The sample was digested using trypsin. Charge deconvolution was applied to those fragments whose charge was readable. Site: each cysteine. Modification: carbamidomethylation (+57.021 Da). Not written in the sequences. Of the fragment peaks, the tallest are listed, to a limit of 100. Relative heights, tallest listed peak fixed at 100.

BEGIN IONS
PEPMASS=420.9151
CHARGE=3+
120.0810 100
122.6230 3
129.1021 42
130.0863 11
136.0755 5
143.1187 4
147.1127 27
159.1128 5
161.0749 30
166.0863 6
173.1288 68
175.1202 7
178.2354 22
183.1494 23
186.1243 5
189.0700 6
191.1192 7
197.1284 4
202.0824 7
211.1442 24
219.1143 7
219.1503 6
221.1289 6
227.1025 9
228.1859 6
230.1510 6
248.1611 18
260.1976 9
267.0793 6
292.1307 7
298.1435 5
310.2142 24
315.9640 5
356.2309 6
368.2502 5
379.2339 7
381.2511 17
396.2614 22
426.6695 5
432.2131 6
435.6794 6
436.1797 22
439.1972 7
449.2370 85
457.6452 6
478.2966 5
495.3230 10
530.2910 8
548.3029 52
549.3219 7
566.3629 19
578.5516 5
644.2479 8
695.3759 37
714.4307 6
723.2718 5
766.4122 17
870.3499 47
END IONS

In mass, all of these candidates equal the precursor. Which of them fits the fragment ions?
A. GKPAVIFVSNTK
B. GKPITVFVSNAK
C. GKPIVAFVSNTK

Select C (GKPIVAFVSNTK). Matched b and y ions by option: 7 for A, 3 for B and 10 for C.

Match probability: 0.99
What each peak is: 120.0810 (imm(F)), 449.2370 (y4), 548.3029 (y5), 129.1021 (y1-H2O), 695.3759 (y6), 147.1127 (y1), 211.1442 (int PI), 310.2142 (int PIV), 183.1494 (int PI-CO), 396.2614 (b4), 566.3629 (b6), 248.1611 (y2), 381.2511 (int PIVA), 766.4122 (y7), 130.0863 (y1-NH3), 495.3230 (b5), 530.2910 (y5-H2O), 202.0824 (int SN), 379.2339 (b4-NH3), 191.1192 (int AF-CO), 219.1143 (int AF), 432.2131 (y4-NH3), 230.1510 (y2-H2O), 186.1243 (b2), 478.2966 (b5-NH3)